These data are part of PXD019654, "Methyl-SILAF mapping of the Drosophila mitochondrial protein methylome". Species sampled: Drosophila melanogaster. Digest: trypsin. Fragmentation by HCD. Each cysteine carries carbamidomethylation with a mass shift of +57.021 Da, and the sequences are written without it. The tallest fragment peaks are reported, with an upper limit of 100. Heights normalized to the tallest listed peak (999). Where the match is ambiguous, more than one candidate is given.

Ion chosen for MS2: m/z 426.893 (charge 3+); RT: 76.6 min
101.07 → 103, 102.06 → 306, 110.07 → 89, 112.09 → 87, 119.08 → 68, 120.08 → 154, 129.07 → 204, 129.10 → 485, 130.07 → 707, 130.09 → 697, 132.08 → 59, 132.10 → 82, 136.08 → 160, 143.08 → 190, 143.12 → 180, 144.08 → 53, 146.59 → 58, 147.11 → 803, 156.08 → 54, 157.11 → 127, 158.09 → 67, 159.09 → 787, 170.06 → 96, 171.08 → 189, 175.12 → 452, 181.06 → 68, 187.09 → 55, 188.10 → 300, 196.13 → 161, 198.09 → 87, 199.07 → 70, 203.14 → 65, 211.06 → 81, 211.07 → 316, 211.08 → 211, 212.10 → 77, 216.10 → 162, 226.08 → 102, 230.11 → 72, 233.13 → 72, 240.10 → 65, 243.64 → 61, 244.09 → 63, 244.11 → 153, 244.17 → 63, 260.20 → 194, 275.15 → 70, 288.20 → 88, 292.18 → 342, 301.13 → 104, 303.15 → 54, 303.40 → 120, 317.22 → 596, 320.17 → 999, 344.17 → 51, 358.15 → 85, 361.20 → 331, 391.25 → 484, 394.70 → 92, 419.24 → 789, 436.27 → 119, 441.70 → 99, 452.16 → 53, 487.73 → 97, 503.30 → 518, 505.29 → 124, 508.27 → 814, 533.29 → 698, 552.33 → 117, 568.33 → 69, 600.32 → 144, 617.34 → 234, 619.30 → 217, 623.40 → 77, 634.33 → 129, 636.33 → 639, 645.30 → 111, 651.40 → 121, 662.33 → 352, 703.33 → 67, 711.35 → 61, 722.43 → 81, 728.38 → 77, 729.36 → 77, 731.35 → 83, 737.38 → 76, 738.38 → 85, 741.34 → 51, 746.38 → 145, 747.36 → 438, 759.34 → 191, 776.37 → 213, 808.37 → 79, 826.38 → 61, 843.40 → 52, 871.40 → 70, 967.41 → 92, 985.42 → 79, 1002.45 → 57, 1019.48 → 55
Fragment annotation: 147.11 = y1 +K, 260.20 = y2 +I, 317.22 = y3 +G, 503.30 = y4 +W, 617.34 = y5 +N, 746.38 = y6 +E, 320.17 = b2 +RY, 419.24 = b3 +V, 533.29 = b4 +N, 662.33 = b5 +E, 776.37 = b6 +N, 1019.48 = b8 +WG, 129.10 = y1-H2O, 130.09 = y1-NH3, 243.64 = y4-NH3 2+, 600.32 = y5-NH3, 728.38 = y6-H2O, 729.36 = y6-NH3, 843.40 = y7-NH3, 303.15 = b2-NH3, 645.30 = b5-NH3, 759.34 = b6-NH3, 1002.45 = b8-NH3, 292.18 = a2, 391.25 = a3, 505.29 = a4, 634.33 = a5, 216.10 = int NE-CO, 226.08 = int NE-H2O, 244.09 = int NE, 244.11 = int WG, 301.13 = int NW, 358.15 = int NWG, 102.06 = immonium E, 112.09 = immonium R-NH3, 136.08 = immonium Y, 159.09 = immonium W
Likeliest peptide: RYVNENWGIK (firm, 99%)
PTMs: none | Formula: C58H87N17O16 | Calculated monoisotopic mass: 1277.6517 Da | Explained intensity: 54% | Backbone bonds with an ion: 8 of 9 | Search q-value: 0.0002 | Source protein: NADH dehydrogenase [ubiquinone] iron-sulfur protein 6, mitochondrial (ND-13A, Q9VMU0) | Species: Drosophila melanogaster | Precursor neutral mass: 1277.657 Da | Residues the ladder does not order: R1-Y2